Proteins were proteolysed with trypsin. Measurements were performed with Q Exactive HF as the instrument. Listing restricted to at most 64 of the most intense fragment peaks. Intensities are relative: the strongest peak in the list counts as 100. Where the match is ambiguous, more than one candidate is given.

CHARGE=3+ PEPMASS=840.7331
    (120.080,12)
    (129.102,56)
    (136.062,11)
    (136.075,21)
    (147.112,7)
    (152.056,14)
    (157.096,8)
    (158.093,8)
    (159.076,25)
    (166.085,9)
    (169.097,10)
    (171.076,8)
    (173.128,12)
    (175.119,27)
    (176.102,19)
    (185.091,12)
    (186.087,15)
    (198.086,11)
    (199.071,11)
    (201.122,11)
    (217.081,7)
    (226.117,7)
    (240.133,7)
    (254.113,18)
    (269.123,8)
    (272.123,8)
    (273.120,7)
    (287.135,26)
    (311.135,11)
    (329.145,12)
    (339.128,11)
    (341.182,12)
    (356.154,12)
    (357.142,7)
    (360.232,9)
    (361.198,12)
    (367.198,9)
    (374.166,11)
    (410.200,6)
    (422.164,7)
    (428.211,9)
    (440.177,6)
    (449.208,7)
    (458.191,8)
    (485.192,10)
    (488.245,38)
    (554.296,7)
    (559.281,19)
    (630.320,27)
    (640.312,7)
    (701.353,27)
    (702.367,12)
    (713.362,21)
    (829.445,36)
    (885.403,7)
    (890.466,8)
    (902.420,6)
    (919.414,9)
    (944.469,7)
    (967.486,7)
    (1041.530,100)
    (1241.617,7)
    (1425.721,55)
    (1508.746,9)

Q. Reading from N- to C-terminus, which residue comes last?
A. Arginine, i.e. R.

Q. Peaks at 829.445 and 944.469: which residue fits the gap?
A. The interval measures 115.024 and matches aspartate (D), residue mass 115.027.

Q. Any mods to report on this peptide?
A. Yes, it carries oxidation on M11.

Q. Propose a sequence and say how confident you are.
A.
  TGQSEGSTTVM(ox)PSSIPDKAAAPSER [firm, 99%]

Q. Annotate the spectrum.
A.
- int PS-CO, 157.096
- y1-NH3, 158.093
- b2, 159.076
- int AP, 169.097
- int TV-CO, 173.128
- y1, 175.119
- int PS, 185.091
- int GQ, 186.087
- int SE-H2O, 199.071
- int TV, 201.122
- int SE, 217.081
- int AAP, 240.133
- int PSS-H2O, 254.113
- b3-H2O, 269.123
- int PSS, 272.123
- int GQS, 273.120
- b3, 287.135
- int PDK, 341.182
- b4-H2O, 356.154
- b4-NH3, 357.142
- b4, 374.166
- int TTVM(ox), 449.208
- b5-H2O, 485.192
- y4, 488.245
- int PDKAAA, 554.296
- y5, 559.281
- y6, 630.320
- y7, 701.353
- y14 2+, 713.362
- y8, 829.445
- y9, 944.469
- y10, 1041.530
- y14, 1425.721

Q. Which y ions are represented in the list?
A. y1, y4, y5, y6, y7, y8, y9, y10 and y14.

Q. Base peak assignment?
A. The peak at m/z 1041.530 is the ion y10, which here means the last 10 residues (PDKAAAPSER), charge 1+.

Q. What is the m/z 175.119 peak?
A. m/z 175.119 is identified as y1, representing the last residue (R), charge 1+.